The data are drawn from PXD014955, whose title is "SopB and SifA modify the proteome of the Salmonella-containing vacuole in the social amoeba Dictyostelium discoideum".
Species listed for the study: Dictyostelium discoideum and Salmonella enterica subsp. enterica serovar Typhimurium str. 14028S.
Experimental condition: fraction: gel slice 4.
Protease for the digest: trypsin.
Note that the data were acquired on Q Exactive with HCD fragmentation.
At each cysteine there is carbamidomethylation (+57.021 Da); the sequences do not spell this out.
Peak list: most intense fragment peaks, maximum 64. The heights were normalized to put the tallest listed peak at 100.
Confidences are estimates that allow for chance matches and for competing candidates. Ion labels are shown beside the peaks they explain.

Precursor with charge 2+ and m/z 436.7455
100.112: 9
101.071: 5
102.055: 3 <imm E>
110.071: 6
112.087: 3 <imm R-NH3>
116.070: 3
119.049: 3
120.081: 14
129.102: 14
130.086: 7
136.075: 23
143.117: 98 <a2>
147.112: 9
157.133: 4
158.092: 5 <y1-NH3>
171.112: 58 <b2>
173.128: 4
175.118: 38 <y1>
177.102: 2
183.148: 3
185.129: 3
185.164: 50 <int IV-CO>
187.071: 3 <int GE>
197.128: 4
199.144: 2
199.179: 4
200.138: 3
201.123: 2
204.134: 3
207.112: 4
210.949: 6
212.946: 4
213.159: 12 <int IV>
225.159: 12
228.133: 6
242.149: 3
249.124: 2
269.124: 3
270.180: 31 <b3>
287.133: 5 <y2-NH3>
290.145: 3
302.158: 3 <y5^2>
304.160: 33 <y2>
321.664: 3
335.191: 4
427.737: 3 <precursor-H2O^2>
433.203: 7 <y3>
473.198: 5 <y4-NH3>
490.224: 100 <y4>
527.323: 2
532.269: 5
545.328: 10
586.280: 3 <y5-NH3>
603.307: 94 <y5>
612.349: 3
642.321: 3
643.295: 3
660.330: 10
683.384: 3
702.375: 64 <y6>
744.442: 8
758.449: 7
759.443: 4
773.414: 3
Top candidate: GIVIGEER
Estimated probability: 0.99
Close rivals: none
Theoretical neutral mass: 871.4763 Da
Cleavages seen: 6 of 7
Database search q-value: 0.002
Neutral mass: 871.476 Da
Order not shown by the fragments: G1-I2